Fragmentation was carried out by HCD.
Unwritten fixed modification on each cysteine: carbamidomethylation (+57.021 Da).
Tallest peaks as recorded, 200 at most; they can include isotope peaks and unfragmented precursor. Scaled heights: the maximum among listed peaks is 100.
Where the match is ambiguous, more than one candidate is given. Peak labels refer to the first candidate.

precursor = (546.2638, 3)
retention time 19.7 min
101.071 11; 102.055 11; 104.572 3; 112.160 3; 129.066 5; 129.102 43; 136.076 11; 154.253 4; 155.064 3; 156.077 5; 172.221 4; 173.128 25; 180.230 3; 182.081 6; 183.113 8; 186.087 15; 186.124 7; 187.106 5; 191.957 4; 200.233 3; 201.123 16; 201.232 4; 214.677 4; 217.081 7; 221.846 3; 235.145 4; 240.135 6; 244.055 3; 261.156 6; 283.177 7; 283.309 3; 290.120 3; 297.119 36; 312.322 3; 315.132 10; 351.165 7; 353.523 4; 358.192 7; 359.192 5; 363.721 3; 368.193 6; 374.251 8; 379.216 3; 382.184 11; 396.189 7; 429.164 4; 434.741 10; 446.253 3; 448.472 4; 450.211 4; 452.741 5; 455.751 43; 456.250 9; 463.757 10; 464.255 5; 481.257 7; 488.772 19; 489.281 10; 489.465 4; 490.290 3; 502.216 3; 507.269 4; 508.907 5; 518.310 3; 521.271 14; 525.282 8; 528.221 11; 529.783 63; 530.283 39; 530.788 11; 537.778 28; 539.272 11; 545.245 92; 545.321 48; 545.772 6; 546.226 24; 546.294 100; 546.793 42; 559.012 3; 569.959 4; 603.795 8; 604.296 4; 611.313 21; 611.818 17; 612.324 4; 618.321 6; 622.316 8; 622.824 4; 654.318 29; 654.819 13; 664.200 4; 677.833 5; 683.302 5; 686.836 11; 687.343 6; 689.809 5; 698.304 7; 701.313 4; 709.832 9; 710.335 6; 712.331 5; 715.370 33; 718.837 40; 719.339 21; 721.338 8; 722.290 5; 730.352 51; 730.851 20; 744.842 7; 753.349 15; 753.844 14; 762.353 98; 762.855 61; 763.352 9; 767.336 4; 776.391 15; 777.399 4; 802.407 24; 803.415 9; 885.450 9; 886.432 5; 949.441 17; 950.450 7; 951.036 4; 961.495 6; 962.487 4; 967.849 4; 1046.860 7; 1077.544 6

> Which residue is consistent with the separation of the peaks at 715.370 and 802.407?
The separation is 87.037, consistent with serine (S) at residue mass 87.032.

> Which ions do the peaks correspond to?
- 102.055: immonium E
- 129.102: y1-H2O
- 173.128: a2
- 183.113: b2-H2O
- 201.123: b2
- 358.192: y6 2+
- 359.192: internal-TEK
- 374.251: y3
- 429.164: internal-SPED
- 489.281: y4
- 539.272: y9 2+
- 603.795: y10 2+
- 604.296: y10 2+ M+1
- 618.321: y5
- 622.316: y11-CH4SO 2+
- 654.318: y11 2+
- 654.819: y11 2+ M+1
- 686.836: y12-CH4SO 2+
- 687.343: y12-CH4SO 2+ M+1
- 701.313: b12-H2O 2+
- 709.832: y12-H2O 2+
- 710.335: y12-H2O 2+ M+1
- 715.370: y6
- 718.837: y12 2+
- 719.339: y12 2+ M+1
- 730.352: y13-CH4SO 2+
- 730.851: y13-CH4SO 2+ M+1
- 753.349: y13-H2O 2+
- 762.353: y13 2+
- 762.855: y13 2+ M+1
- 763.352: y13 2+ M+2
- 802.407: y7
- 803.415: y7 M+1
- 949.441: y8
- 950.450: y8 M+1
- 1077.544: y9

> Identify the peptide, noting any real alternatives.
LSETEKM[+15.9949]SPEDRAK (99%)

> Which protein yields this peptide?
Ubiquitin carboxyl-terminal hydrolase isozyme L1 (UCHL1, P09936), residues 118 to 131.